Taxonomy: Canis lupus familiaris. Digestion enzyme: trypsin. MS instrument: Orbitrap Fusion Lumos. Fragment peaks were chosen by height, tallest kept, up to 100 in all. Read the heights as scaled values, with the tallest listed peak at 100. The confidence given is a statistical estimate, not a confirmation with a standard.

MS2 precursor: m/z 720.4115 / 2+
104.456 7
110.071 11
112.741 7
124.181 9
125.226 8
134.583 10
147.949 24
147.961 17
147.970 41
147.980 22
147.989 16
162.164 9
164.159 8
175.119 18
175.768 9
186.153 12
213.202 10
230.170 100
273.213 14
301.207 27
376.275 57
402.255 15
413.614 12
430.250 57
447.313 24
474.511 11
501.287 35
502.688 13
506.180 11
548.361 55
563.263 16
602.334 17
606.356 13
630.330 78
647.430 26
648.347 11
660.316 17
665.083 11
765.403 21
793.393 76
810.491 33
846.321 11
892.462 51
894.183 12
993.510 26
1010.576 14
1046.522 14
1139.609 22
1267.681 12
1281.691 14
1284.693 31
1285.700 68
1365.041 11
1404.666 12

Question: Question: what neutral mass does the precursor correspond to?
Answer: 1438.808 Da, found by subtracting 1.00728 from the m/z and multiplying the difference by 2.

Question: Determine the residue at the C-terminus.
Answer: Lysine [K].

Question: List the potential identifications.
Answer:
* [TMT6plex]-AEAEYVTAK[TMT6plex] (confidence 99%)

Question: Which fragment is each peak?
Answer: {"y1": 376.275, "y2": 447.313, "y3": 548.361, "y4": 647.430, "y5": 810.491, "y7": 1010.576, "y8": 1139.609, "b1": 301.207, "b2": 430.250, "b3": 501.287, "b4": 630.330, "b5": 793.393, "b6": 892.462, "b7": 993.510, "a1": 273.213, "a2": 402.255, "a4": 602.334, "a5": 765.403, "tag ion": 230.170}

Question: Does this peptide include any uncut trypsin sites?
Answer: No.

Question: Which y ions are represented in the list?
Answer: y1, y2, y3, y4, y5, y7 and y8.

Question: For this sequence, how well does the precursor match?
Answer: The mass error is +0.8 ppm, as the calculated m/z is 720.4109.